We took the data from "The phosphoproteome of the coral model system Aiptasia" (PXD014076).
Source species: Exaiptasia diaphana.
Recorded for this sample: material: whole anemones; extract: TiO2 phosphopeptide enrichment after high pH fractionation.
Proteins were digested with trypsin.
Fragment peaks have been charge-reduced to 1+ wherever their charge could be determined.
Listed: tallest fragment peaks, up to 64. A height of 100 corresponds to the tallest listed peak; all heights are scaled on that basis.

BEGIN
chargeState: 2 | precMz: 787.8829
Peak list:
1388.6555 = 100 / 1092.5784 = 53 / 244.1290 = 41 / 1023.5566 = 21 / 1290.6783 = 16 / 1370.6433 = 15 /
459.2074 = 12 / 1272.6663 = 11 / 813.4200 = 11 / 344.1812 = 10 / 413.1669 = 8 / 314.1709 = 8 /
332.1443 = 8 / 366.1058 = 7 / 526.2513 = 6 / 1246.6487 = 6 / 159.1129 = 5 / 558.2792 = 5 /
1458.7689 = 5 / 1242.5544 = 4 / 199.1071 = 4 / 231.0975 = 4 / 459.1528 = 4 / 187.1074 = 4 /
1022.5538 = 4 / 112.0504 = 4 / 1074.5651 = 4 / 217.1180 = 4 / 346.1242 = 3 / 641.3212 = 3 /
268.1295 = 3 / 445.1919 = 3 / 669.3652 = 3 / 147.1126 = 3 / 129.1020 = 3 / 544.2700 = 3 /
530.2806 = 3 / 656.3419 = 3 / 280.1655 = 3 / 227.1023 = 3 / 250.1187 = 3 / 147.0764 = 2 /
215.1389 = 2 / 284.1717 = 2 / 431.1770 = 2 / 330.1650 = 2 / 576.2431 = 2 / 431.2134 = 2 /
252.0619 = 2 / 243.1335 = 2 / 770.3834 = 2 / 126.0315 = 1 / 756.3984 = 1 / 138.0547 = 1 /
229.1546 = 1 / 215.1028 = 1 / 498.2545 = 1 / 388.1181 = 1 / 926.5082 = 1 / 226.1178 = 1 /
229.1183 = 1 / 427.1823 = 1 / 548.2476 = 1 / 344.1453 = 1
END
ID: SVPTS[+79.9663]PLGSANSLHK
Chance of being right: 0.95
Not ruled out: none
Modifications: phosphorylation on S5
Formula: C64H108N19O25P
Theoretical neutral mass: 1573.7501 Da
Explained intensity: 54%
Bond coverage: 7 of 14
Protein match: Rho-GAP domain-containing protein (A0A913Y9R1)
Measured neutral mass: 1573.751 Da
What each peak is: 129.1020 y1-H2O; 147.1126 y1; 159.1129 a2; 187.1074 b2; 199.1071 PT internal; 366.1058 PTS[+79.9663] internal; 576.2431 PTS[+79.9663]PL internal; 669.3652 y6; 756.3984 y7; 813.4200 y8; 926.5082 y9; 1023.5566 y10; 1092.5784 y11-H3PO4; 1290.6783 y13-H3PO4; 1370.6433 y13-H2O; 1388.6555 y13